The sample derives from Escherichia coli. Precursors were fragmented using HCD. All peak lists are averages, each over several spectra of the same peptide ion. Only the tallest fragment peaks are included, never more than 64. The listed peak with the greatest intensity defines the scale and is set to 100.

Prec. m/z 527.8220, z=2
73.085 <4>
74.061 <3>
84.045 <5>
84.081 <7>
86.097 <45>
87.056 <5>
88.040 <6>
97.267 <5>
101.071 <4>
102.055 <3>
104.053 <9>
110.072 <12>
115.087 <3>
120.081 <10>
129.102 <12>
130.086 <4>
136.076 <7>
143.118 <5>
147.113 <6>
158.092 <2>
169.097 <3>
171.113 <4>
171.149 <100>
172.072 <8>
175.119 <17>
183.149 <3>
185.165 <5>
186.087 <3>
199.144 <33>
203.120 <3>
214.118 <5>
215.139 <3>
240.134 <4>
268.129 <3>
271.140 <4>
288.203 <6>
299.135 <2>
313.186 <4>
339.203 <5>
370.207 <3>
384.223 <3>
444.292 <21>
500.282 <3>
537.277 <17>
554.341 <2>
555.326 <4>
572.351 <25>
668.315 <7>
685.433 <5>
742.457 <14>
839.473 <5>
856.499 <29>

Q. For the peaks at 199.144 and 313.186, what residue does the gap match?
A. They sit 114.042 apart, and that matches asparagine (N) (residue mass 114.043).

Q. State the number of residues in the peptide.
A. Number of residues: 10.

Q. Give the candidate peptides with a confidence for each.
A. VVNGLQGVLR (0.99)

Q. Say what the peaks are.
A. 84.045 imm(Q-17), 86.097 imm(L/I), 87.056 imm(N), 101.071 imm(Q), 143.118 int(GL-28), 158.092 y1-17, 171.113 int(GL), 171.149 a2, 172.072 int(NG), 175.119 y1, 186.087 int(QG), 199.144 b2, 214.118 int(VN), 271.140 int(VNG), 288.203 y2, 313.186 b3, 370.207 b4, 384.223 int(VNGL), 444.292 y4, 555.326 y5-17, 572.351 y5, 685.433 y6, 742.457 y7, 839.473 y8-17, 856.499 y8